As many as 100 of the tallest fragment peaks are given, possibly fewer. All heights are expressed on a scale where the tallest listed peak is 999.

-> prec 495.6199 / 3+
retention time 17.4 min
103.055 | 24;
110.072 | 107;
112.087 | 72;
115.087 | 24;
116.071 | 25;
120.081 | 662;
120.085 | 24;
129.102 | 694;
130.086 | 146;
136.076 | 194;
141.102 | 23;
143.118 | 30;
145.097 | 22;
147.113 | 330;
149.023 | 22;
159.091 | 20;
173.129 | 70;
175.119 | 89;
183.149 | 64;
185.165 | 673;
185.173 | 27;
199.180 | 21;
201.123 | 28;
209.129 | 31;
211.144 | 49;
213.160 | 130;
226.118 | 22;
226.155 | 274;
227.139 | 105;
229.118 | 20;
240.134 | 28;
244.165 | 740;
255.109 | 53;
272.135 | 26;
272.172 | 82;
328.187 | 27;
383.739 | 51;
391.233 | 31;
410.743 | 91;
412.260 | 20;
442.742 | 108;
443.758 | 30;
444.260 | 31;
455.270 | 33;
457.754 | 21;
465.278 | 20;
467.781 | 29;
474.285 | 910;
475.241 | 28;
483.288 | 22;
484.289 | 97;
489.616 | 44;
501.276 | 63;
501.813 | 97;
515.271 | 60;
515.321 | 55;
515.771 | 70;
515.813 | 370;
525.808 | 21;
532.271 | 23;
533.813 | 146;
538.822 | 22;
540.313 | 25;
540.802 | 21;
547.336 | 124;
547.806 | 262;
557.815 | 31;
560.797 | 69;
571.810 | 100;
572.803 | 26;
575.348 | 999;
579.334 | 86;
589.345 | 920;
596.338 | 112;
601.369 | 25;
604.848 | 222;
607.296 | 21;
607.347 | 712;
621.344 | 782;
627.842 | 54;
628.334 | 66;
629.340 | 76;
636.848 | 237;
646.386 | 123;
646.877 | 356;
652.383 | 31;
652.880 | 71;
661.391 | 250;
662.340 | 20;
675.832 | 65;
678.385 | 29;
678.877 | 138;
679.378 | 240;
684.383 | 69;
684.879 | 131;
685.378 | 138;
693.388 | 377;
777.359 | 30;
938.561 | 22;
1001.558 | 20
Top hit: VIDRPM(ox)RPLFPK - firm
Modified residues: oxidation on M6
Monoisotopic mass: 1483.8333 Da
Share of listed intensity explained: 54%
Source protein: Polyribonucleotide nucleotidyltransferase (pnp, C7GDJ9)
Taxon: Roseburia intestinalis
Order not fixed by the main ion series: P5-R7, P8-L9
Annotated peaks: imm R-NH3 at 112.087 | imm F at 120.081 | y1-H2O at 129.102 | y1-NH3 at 130.086 | y1 at 147.113 | a2 at 185.165 | b2 at 213.160 | y2-H2O at 226.155 | y2-NH3 at 227.139 | y2 at 244.165 | b3 at 328.187 | y3 at 391.233 | b7++ at 442.742 | precursor-CH4SO+++ at 474.285 | b4 at 484.289 | precursor-H2O+++ at 489.616 | y9-CH4SO++ at 547.336 | b9++ at 547.806 | y9++ at 579.334 | y5 at 601.369 | y10-CH4SO++ at 604.848 | b10++ at 621.344 | y10-H2O++ at 627.842 | y10-NH3++ at 628.334 | y10++ at 636.848 | y11-CH4SO++ at 661.391 | y11-H2O++ at 684.383 | y11-NH3++ at 684.879 | y11-NH3++ M+1 at 685.378 | y11++ at 693.388 | y8 at 1001.558

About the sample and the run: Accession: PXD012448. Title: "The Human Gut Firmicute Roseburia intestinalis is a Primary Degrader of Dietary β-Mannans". The biological material was derived from Roseburia intestinalis L1-82. Proteins were digested with trypsin. The spectra come from Q Exactive, and fragmentation was by HCD.